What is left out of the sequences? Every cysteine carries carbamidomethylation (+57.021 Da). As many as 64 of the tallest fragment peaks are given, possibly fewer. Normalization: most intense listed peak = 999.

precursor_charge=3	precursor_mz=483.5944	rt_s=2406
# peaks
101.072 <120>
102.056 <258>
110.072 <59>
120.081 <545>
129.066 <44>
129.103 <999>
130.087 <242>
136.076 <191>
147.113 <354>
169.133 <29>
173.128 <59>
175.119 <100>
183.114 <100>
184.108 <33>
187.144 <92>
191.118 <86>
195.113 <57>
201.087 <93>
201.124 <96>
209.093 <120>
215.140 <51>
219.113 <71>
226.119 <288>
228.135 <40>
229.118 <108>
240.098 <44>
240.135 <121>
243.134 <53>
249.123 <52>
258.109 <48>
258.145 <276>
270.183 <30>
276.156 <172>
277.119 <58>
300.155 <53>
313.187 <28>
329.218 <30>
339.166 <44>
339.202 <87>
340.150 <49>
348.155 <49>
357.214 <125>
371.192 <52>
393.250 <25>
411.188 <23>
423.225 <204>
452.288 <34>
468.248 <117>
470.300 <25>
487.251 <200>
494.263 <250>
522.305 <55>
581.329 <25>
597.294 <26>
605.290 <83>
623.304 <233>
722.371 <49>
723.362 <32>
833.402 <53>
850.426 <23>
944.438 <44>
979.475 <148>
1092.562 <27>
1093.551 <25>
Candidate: IDKIEQVEAFEK
Confidence in the match: confident, 99%
Modifications: none
Calculated mass: 1447.7559 Da
Mass error: +3.8 ppm
Intensity explained: 73%
Bonds covered: 10 of 11
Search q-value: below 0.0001
Protein: AMP-dependent synthetase/ligase domain-containing protein (HMPREF9195_00215, A0AA87TH25)
Protein positions: 537-548
Residues whose order the peaks leave open: I1-D2
Peak annotations:
147.11 y1
276.16 y2
423.23 y3
494.26 y4
623.30 y5
722.37 y6
850.43 y7
979.48 y8
1092.56 y9
229.12 b2
357.21 b3
470.30 b4
129.10 y1-H2O
130.09 y1-NH3
258.15 y2-H2O
605.29 y5-H2O
833.40 y7-NH3
339.20 b3-H2O
452.29 b4-H2O
581.33 b5-H2O
201.12 a2
329.22 a3
191.12 int(AF-CO)
201.09 int(EA)
215.14 int(IE-CO)
219.11 int(AF)
228.14 int(QV)
240.10 int(EQ-H2O)
243.13 int(IE)
249.12 int(FE-CO)
258.11 int(EQ)
277.12 int(FE)
300.16 int(VEA)
348.16 int(EAF)
371.19 int(IEQ)
101.07 imm. Q
102.06 imm. E
120.08 imm. F

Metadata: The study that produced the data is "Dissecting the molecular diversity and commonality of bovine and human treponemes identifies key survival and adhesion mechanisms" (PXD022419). Proteins were subjected to digestion with trypsin. Measurements were performed with Q Exactive as the instrument.